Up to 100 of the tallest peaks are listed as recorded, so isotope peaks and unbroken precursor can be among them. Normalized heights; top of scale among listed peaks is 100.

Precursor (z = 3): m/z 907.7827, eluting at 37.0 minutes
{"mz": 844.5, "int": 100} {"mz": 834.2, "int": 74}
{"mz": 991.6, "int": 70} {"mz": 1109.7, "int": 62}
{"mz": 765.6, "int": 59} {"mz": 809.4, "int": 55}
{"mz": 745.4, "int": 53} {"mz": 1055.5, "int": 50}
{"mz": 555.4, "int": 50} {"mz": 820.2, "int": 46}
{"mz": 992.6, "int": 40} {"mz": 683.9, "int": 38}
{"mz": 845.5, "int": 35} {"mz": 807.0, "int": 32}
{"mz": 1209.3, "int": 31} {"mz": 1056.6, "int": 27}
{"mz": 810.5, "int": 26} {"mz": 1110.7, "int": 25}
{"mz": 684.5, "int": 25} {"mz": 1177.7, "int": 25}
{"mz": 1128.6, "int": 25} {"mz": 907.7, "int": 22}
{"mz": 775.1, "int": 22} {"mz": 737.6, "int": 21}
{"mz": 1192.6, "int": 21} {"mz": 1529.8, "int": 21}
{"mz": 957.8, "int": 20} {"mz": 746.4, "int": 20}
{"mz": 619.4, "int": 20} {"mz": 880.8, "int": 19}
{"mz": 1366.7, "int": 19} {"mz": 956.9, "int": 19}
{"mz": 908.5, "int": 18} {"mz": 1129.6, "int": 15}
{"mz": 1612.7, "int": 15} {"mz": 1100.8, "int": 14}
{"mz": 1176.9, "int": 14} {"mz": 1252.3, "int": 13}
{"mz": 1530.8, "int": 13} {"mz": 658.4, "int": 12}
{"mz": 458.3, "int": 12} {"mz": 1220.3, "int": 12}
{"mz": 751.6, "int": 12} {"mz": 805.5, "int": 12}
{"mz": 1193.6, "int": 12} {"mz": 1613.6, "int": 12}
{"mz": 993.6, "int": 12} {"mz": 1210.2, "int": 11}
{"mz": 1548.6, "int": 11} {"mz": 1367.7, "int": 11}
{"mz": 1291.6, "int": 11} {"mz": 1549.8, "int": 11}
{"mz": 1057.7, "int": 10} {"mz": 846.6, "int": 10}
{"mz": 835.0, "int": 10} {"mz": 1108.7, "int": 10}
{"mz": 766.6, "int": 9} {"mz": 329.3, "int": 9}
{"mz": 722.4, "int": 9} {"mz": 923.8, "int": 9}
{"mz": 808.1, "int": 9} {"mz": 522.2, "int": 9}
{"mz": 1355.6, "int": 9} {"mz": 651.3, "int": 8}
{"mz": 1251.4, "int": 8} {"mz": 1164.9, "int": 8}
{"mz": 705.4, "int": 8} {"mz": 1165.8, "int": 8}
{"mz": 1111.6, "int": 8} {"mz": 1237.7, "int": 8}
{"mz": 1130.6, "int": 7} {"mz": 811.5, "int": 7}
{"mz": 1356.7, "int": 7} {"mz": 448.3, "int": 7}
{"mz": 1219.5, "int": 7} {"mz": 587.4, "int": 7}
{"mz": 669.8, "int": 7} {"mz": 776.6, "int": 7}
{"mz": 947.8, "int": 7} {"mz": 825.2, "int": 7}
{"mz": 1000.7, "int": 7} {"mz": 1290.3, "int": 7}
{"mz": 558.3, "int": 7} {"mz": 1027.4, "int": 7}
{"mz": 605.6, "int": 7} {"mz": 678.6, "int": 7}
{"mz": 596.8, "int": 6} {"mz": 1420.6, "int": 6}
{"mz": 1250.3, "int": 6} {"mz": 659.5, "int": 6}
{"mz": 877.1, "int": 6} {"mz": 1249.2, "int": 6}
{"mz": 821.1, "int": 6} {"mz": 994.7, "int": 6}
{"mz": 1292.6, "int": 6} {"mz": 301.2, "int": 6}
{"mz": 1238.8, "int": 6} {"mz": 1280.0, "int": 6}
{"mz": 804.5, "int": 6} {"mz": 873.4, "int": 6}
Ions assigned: y4 = 522.2, b5++ = 555.4, y10++ = 596.8, b7++ = 619.4, y5 = 651.3, y11++ = 678.6, b8++ = 683.9, y6 = 722.4, b1 = 737.6, b9++ = 765.6, b2-H2O = 776.6, y14++ = 807.0, y7 = 809.4, y7 M+1 = 810.5, b10++ = 834.2, b3 = 923.8, b12++ = 956.9, b13-H2O++ = 991.6, b4 = 994.7, b13++ = 1000.7, y9 = 1055.5, y9 M+1 = 1056.6, b15++ = 1100.8, b5 = 1109.7, b5 M+1 = 1110.7, y10 = 1192.6, y10 M+1 = 1193.6, b7 = 1237.7, y11 = 1355.6, y11 M+1 = 1356.7, b8 = 1366.7, b8 M+1 = 1367.7, b9 = 1529.8, b9 M+1 = 1530.8, y14 = 1612.7, y14 M+1 = 1613.6
Peptide call: [+304.2054]-K[+304.2054]GEADGAEYHFVSAEEM[+15.9949]AR 99%
Formula: C103[13C]14H181N31[15N]2O39S; Monoisotopic mass: 2720.3326 Da; Bonds covered: 12 of 18; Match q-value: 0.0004; Observed mass: 2720.326 Da

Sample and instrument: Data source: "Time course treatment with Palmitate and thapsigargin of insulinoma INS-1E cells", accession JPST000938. Sample: Rattus rattus. Recorded for this sample: material: INS-1E insulinoma cells; strain: INS-1E. Protease used: trypsin. The fragmentation method was CID, and the measurements were made on LTQ Orbitrap Velos. Fragment masses are of low resolution, good to about 0.5 m/z.